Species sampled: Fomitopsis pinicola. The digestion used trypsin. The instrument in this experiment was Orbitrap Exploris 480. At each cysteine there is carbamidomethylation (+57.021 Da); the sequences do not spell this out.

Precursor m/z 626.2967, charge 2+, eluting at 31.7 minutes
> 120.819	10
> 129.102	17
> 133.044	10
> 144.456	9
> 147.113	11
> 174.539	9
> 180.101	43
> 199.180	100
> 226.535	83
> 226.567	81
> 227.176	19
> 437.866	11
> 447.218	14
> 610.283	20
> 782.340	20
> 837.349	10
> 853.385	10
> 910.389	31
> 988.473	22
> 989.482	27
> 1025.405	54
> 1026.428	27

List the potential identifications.
LLDGAGDYGNEK
ID confidence: high, 99%

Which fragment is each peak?
199.18 a2 | 1025.41 y10 | 910.39 y9 | 782.34 y7 | 610.28 y5 | 227.18 b2 | 129.10 y1-H2O | 447.22 y4 | 147.11 y1 | 853.39 y8